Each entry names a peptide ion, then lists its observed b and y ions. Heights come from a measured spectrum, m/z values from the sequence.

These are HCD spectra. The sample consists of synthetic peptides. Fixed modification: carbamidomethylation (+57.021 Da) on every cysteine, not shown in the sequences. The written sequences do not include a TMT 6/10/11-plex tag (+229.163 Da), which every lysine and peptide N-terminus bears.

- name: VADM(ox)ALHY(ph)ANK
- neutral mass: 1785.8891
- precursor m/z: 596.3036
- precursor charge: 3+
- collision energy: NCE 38
329.2386, Intensität 12.0 b1
376.2757, Intensität 40.0 y1
400.2757, Intensität 7.0 b2
471.2258, Intensität 100.0 y5^2
490.3187, Intensität 42.0 y2
492.2627, Intensität 18.0 b7^2
515.3027, Intensität 48.0 b3
527.7678, Intensität 17.0 y6^2
561.3558, Intensität 88.0 y3
563.2864, Intensität 7.0 y7^2
613.7775, Intensität 9.0 b8^2
636.8041, Intensität 5.0 y8^2
662.3381, Intensität 15.0 b4
733.3752, Intensität 38.0 b5
804.3854, Intensität 72.0 y4
846.4592, Intensität 27.0 b6
941.4443, Intensität 20.0 y5

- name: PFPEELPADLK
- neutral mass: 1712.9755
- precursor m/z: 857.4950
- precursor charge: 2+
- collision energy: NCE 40
327.2230, Intensität 8.0 b1
376.2757, Intensität 42.0 y1
474.2914, Intensität 70.0 b2
489.3598, Intensität 100.0 y2
571.3442, Intensität 1.0 b3
604.3867, Intensität 17.0 y3
675.4238, Intensität 5.0 y4
700.3867, Intensität 25.0 b4
772.4766, Intensität 88.0 y5
829.4293, Intensität 67.0 b5
885.5607, Intensität 17.0 y6
942.5134, Intensität 25.0 b6
1014.6033, Intensität 8.0 y7
1039.5662, Intensität 2.0 b7
1110.6033, Intensität 3.0 b8
1143.6459, Intensität 3.0 y8
1225.6302, Intensität 19.0 b9
1240.6986, Intensität 24.0 y9
1338.7142, Intensität 2.0 b10
1387.7671, Intensität 3.0 y10

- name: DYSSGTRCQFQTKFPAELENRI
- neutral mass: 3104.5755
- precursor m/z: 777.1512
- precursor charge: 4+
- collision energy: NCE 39
132.1019, Intensität 3.7 y1
288.2030, Intensität 8.6 y2
345.1971, Intensität 100.0 b1
402.2459, Intensität 79.0 y3
471.2562, Intensität 6.2 y8^2
498.7510, Intensität 16.1 b7^2
508.2605, Intensität 24.7 b2
531.2885, Intensität 37.0 y4
578.7664, Intensität 7.4 b8^2
595.2925, Intensität 25.9 b3
642.7957, Intensität 16.1 b9^2
644.3726, Intensität 34.6 y5
673.3437, Intensität 35.8 b13^3
682.3245, Intensität 24.7 b4
716.3298, Intensität 13.6 b10^2
722.3665, Intensität 40.7 b14^3
723.4193, Intensität 9.9 y10^2
739.3460, Intensität 23.5 b5
773.4152, Intensität 21.0 y6
773.9432, Intensität 12.3 y11^2
778.3965, Intensität 27.1 b16^3
780.3591, Intensität 11.1 b11^2
821.4106, Intensität 58.0 b17^3
830.8830, Intensität 12.3 b12^2
837.9725, Intensität 9.9 y12^2
840.3937, Intensität 21.0 b6
844.4523, Intensität 17.3 y7
859.1053, Intensität 8.6 b18^3
902.1196, Intensität 16.1 b19^3
911.5067, Intensität 18.5 y13^2
921.1358, Intensität 14.8 y21^3
940.1339, Intensität 18.5 b20^3
941.5051, Intensität 81.5 y8
1055.5513, Intensität 7.4 y15^2
1088.5735, Intensität 21.0 y9

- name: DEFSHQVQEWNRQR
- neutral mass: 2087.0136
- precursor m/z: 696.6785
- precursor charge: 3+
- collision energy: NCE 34
175.1190, Intensität 60.0 y1
303.1775, Intensität 10.0 y2
345.1971, Intensität 20.0 b1
380.2041, Intensität 30.0 y5^2
423.2032, Intensität 30.0 b5^2
474.2397, Intensität 30.0 b2
487.2325, Intensität 100.0 b6^2
536.7667, Intensität 30.0 b7^2
600.7960, Intensität 10.0 b8^2
621.3082, Intensität 10.0 b3
622.3182, Intensität 10.0 y9^2
708.3402, Intensität 40.0 b4
759.4009, Intensität 10.0 y5
807.8978, Intensität 20.0 y12^2
845.3991, Intensität 20.0 b5
872.4191, Intensität 40.0 y13^2
888.4435, Intensität 10.0 y6
893.4290, Intensität 10.0 b12^2
957.4583, Intensität 30.0 b13^2

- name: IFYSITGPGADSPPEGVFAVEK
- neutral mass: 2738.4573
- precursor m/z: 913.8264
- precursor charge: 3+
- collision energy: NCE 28
343.2543, Intensität 3.0 b1
376.2757, Intensität 13.4 y1
505.3183, Intensität 19.4 y2
602.8424, Intensität 3.0 y9^2
604.3867, Intensität 16.4 y3
651.3688, Intensität 100.0 y10^2
653.3860, Intensität 4.5 b3
675.4238, Intensität 14.9 y4
694.8848, Intensität 6.0 y11^2
740.4180, Intensität 9.0 b4
822.4922, Intensität 25.4 y5
853.5021, Intensität 17.9 b5
864.9539, Intensität 7.5 y15^2
893.4647, Intensität 4.5 y16^2
921.5607, Intensität 4.5 y6
954.5498, Intensität 20.9 b6
978.5822, Intensität 10.4 y7
1011.5712, Intensität 14.9 b7
1204.6775, Intensität 14.9 y9
1236.6826, Intensität 6.0 b10
1301.7302, Intensität 17.9 y10
1351.7096, Intensität 11.9 b11
1438.7416, Intensität 25.4 b12
1503.7892, Intensität 3.0 y12